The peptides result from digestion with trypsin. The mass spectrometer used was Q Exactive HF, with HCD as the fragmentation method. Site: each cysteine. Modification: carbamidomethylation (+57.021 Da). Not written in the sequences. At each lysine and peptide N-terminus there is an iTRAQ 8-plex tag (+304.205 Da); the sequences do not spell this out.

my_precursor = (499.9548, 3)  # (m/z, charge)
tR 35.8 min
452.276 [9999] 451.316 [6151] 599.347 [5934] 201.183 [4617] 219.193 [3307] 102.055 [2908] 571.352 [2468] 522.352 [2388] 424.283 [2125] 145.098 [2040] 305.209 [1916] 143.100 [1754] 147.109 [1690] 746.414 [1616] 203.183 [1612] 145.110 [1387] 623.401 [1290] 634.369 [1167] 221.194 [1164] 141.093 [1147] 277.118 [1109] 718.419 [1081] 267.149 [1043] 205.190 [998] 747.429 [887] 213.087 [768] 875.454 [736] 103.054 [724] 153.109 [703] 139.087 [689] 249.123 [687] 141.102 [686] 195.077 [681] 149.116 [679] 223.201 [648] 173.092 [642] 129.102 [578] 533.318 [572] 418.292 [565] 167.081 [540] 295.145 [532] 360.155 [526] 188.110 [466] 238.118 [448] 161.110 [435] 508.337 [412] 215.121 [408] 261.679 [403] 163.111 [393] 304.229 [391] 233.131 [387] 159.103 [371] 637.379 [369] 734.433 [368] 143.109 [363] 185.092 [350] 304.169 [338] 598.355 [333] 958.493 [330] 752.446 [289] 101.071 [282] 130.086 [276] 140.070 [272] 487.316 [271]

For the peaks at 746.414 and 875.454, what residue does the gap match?
Spacing 129.040 -> glutamate (E), residue mass 129.043.

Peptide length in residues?
Its length is 7 residues.

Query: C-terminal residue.
The residue is lysine (K).

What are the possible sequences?
#1 FFFETAK (99%)

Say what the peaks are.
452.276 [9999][b1] 451.316 [6151][y1] 599.347 [5934][b2] 201.183 [4617][n/a] 219.193 [3307][n/a] 102.055 [2908][immonium E] 571.352 [2468][a2] 522.352 [2388][y2] 424.283 [2125][a1] 145.098 [2040][n/a] 305.209 [1916][tag ion] 143.100 [1754][n/a] 147.109 [1690][n/a] 746.414 [1616][b3] 203.183 [1612][n/a] 145.110 [1387][n/a] 623.401 [1290][y3] 634.369 [1167][n/a] 221.194 [1164][n/a] 141.093 [1147][n/a] 277.118 [1109][FE internal] 718.419 [1081][a3] 267.149 [1043][FF-CO internal] 205.190 [998][n/a] 747.429 [887][n/a] 213.087 [768][n/a] 875.454 [736][b4] 103.054 [724][n/a] 153.109 [703][n/a] 139.087 [689][n/a] 249.123 [687][FE-CO internal] 141.102 [686][n/a] 195.077 [681][n/a] 149.116 [679][n/a] 223.201 [648][n/a] 173.092 [642][TA internal] 129.102 [578][n/a] 533.318 [572][n/a] 418.292 [565][n/a] 167.081 [540][n/a] 295.145 [532][FF internal] 360.155 [526][n/a] 188.110 [466][n/a] 238.118 [448][n/a] 161.110 [435][n/a] 508.337 [412][n/a] 215.121 [408][n/a] 261.679 [403][y2^2] 163.111 [393][n/a] 304.229 [391][n/a] 233.131 [387][n/a] 159.103 [371][n/a] 637.379 [369][n/a] 734.433 [368][y4-H2O] 143.109 [363][n/a] 185.092 [350][n/a] 304.169 [338][n/a] 598.355 [333][n/a] 958.493 [330][b5-H2O] 752.446 [289][y4] 101.071 [282][n/a] 130.086 [276][n/a] 140.070 [272][n/a] 487.316 [271][n/a]

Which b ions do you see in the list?
b1, b2, b3 and b4.